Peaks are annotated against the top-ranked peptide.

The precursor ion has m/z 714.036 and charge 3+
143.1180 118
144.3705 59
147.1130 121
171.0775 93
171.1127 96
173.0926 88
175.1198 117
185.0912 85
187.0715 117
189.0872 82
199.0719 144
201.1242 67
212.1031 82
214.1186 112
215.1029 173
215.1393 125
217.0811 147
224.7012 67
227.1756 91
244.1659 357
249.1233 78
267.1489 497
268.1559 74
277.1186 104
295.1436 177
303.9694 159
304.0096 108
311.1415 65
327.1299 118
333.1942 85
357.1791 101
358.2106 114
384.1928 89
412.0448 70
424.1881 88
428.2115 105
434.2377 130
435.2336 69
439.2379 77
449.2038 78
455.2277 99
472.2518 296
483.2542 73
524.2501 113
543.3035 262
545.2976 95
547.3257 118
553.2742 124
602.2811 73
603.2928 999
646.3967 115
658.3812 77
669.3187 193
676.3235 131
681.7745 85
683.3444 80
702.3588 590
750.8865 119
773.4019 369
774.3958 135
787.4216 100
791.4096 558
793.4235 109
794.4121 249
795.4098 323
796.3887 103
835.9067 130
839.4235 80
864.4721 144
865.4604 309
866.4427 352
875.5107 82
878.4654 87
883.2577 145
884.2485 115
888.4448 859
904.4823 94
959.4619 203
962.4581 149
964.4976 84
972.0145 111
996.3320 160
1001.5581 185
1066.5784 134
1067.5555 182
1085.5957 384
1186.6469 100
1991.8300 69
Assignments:
147.1130 y1 +K
333.1942 y2 +W
434.2377 y3 +T
547.3257 y4 +I
646.3967 y5 +V
1085.5957 y9
543.3035 y9++
212.1031 b2 +NP
384.1928 b4 +TA
483.2542 b5 +V
669.3187 b7 +EG
839.4235 b9 +LG
295.1436 b3-H2O
Peptide call: NPTAVEGLGSEPDNLVITWK, probability 0.90
Molecular formula: C95H150N24O32
Monoisotopic mass: 2139.0848 Da
Bond coverage: 11 of 19
Measured neutral mass: 2139.086 Da
Residues whose order the peaks leave open: N1-P2, T3-A4, E6-G7, L8-G9, S10-E11, P12-L15

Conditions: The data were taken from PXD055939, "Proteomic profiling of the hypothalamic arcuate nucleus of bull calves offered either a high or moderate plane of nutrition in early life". The sample was sourced from Bos taurus. Tissue homogenised with beads, protein extracted and digested with the PreOmics iST kit; peptides in 3% acetonitrile/0.1% formic acid analysed by label-free nanoLC-MS/MS on an M-Class UPLC coupled to a Q Exactive HF-X; MaxQuant/Andromeda search. Recorded for this sample: material: hypothalamic arcuate nucleus. Digestion: trypsin. Fragmentation was carried out by HCD.